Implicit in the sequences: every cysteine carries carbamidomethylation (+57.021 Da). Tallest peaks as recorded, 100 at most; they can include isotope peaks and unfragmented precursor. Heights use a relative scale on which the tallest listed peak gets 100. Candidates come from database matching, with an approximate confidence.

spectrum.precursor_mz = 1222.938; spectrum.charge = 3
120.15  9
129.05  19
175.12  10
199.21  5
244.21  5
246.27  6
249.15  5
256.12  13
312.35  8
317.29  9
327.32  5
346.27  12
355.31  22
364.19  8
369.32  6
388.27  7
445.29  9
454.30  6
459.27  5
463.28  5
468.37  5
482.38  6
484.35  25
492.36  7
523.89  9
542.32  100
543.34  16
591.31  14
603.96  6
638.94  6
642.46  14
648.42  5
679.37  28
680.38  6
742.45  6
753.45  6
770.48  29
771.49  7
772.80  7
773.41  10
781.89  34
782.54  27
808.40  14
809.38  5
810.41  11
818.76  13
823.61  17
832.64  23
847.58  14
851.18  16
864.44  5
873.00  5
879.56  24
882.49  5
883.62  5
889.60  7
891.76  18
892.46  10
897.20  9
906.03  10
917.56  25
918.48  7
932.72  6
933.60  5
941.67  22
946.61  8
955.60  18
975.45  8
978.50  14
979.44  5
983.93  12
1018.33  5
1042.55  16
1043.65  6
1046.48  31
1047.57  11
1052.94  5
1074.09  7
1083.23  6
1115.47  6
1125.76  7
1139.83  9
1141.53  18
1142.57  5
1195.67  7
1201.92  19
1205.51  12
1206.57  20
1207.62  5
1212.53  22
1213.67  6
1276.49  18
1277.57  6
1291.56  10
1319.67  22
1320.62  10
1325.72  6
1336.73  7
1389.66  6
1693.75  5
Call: RVVEGTQFECLKDTFVGPTLIAYSM(+15.99)EHPGAAAR
Est. probability: 99%
Calculated mass: 3665.7970 Da; Intensity explained: 62%; Cleavages seen: 27 of 32; Measured neutral mass: 3665.792 Da; Stretches of unproven order: R1-V2, G5-T6, K12-D13, P18-T19, S24-M25
Marked peaks: 175.12 (y1), 246.27 (y2), 317.29 (y3), 388.27 (y4), 445.29 (y5), 542.32 (y6), 679.37 (y7), 808.40 (y8), 1042.55 (y10), 1205.51 (y11), 1276.49 (y12), 638.94 (y12^2), 1389.66 (y13), 851.18 (y16^2), 879.56 (y17^2), 256.12 (b2), 355.31 (b3), 484.35 (b4), 642.46 (b6), 770.48 (b7), 917.56 (b8), 459.27 (b8^2), 1046.48 (b9), 523.89 (b9^2), 1206.57 (b10), 1319.67 (b11), 781.89 (b13^2), 832.64 (b14^2), 906.03 (b15^2), 983.93 (b17^2), 1083.23 (b19^2), 1139.83 (b20^2), 1141.53 (b31^3), 753.45 (b7-NH3), 946.61 (b16-H2O^2), 1074.09 (b19-H2O^2), 327.32 (a3), 742.45 (a7), 955.60 (b16^2 or y9), 120.15 (immonium F), 543.34 (y6 isotope), 680.38 (y7 isotope), 771.49 (b7 isotope), 809.38 (y8 isotope), 918.48 (b8 isotope), 1043.65 (y10 isotope), 1047.57 (b9 isotope), 1207.62 (b10 isotope), 1277.57 (y12 isotope), 1320.62 (b11 isotope)

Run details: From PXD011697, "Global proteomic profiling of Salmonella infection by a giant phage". Sample conditions: organism: Salmonella enterica serovar Typhimurium; material: cells; medium: M9CA medium with glucose. Protein cleavage by trypsin. MS used: Orbitrap Fusion Lumos. Expect fragment mass errors of up to 0.5 m/z.